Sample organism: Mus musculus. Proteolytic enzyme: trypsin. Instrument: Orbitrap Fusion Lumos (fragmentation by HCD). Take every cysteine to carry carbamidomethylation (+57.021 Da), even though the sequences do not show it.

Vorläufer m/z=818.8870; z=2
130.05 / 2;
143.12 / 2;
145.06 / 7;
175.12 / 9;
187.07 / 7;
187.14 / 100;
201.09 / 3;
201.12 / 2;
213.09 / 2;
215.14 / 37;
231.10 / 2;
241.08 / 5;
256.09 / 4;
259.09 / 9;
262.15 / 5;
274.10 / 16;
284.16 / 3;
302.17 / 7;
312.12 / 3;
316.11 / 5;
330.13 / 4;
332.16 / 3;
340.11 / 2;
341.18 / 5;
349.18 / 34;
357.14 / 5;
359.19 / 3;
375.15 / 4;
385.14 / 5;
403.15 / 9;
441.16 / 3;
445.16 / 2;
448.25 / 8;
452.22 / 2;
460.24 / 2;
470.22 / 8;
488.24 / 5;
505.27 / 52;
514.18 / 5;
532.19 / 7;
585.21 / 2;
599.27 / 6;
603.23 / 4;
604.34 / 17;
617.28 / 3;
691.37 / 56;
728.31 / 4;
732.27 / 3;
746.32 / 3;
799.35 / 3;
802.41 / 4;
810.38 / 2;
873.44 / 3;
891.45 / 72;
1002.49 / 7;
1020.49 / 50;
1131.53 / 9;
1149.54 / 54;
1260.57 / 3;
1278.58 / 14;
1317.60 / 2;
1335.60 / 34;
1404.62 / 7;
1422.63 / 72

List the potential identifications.
TLSGEEEAESVGVSSR
Match confidence: firm, 99%

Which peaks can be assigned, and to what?
* 145.06 = internal SG
* 175.12 = y1+
* 187.07 = internal GE
* 187.14 = a2+
* 201.09 = internal EA
* 201.12 = internal LS
* 215.14 = b2+
* 231.10 = internal EE-CO
* 241.08 = internal EE-H2O
* 256.09 = internal SGE-H2O
* 259.09 = internal EE
* 262.15 = y2+
* 274.10 = internal SGE
* 284.16 = b3-H2O+
* 302.17 = b3+
* 312.12 = internal EEA-H2O
* 316.11 = internal GEE
* 330.13 = internal EEA
* 332.16 = y3-NH3+
* 341.18 = b4-H2O+
* 349.18 = y3+
* 359.19 = b4+
* 403.15 = internal SGEE
* 445.16 = internal GEEE
* 448.25 = y4+
* 460.24 = a5+
* 470.22 = b5-H2O+
* 488.24 = b5+
* 505.27 = y5+
* 599.27 = b6-H2O+
* 604.34 = y6+
* 617.28 = b6+
* 691.37 = y7+
* 728.31 = b7-H2O+
* 746.32 = b7+
* 799.35 = b8-H2O+
* 802.41 = y8-H2O+
* 810.38 = precursor-NH3++
* 873.44 = y9-H2O+
* 891.45 = y9+
* 1002.49 = y10-H2O+
* 1020.49 = y10+
* 1131.53 = y11-H2O+
* 1149.54 = y11+
* 1260.57 = y12-H2O+
* 1278.58 = y12+
* 1317.60 = y13-H2O+
* 1335.60 = y13+
* 1404.62 = y14-H2O+
* 1422.63 = y14+

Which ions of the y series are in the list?
y1, y2, y3, y4, y5, y6, y7, y9, y10, y11, y12, y13 and y14.

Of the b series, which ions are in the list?
b2, b3, b4, b5, b6 and b7.